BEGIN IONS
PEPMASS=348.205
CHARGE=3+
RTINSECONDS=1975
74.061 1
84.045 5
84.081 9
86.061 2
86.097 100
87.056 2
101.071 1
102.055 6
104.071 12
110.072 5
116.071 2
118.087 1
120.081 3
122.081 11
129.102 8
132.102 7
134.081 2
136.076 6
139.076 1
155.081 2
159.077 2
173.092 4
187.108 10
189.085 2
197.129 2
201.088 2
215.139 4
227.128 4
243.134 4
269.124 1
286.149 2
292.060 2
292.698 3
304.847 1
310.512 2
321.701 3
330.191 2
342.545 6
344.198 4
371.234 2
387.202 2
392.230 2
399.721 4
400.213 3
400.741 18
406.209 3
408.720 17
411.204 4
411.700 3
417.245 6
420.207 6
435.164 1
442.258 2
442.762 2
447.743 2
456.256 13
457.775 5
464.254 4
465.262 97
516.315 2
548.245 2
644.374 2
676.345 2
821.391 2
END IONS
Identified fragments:
m/z 84.045: imm E-18
m/z 86.097: imm L/I
m/z 101.071: imm Q
m/z 102.055: imm E
m/z 132.102: y1
m/z 215.139: a2
m/z 243.134: b2
m/z 286.149: int. ER
m/z 310.512: y7^3
m/z 392.230: y6-17^2
m/z 400.741: y6^2
m/z 417.245: y3
m/z 447.743: b7-17^2
m/z 456.256: b7^2
m/z 465.262: y7^2
m/z 516.315: y4
m/z 644.374: y5
Match: IERQVREL
Conf.: high, 99%
Not ruled out: none found
PTMs: none | Theoretical neutral mass: 1041.5931 Da | Share of listed intensity explained: 60% | Species: Homo sapiens | Measured neutral mass: 1041.593 Da | Order not fixed by the main ion series: R6-E7

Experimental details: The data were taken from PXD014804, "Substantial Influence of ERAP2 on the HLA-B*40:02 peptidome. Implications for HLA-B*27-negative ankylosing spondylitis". Sample from Homo sapiens. Recorded for this sample: strain: HMy2.C1R transfected with HLA-B*40:02; material: B lymphoblastoid cells; extract: HLA class I-bound peptides (W6/32 immunoaffinity, acid elution). The samples were not digested with a protease. Acquired on Q Exactive with HCD.